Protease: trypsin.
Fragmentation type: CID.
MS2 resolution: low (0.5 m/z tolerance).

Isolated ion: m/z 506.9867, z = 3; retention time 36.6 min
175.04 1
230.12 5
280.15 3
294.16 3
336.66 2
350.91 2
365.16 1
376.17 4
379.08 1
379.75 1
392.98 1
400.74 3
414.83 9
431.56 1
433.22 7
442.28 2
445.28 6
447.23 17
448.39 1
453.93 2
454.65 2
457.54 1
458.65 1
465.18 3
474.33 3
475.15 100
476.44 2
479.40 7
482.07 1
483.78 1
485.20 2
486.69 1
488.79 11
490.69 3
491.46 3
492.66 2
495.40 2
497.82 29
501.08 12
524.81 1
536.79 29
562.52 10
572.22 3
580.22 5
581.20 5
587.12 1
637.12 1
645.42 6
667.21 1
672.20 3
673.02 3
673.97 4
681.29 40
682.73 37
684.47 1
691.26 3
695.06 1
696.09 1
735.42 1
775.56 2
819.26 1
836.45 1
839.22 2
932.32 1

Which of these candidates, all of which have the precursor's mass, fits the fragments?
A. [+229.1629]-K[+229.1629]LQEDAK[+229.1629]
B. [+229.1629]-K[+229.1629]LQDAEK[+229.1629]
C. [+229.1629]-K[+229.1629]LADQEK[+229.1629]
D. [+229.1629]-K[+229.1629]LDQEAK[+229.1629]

A ([+229.1629]-K[+229.1629]LQEDAK[+229.1629]). The b and y ion matches total 13 for A, 9 for B, 7 for C and 9 for D.

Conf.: confident, 99%
Marked peaks: {"b5++": 536.79, "y2": 447.23, "precursor-H2O+++": 501.08, "y3": 562.52, "b3++": 414.83, "b4++": 479.40, "y1": 376.17, "y4": 691.26, "b6++": 572.22, "b1++": 294.16, "b2++": 350.91, "y2 iso1": 448.39}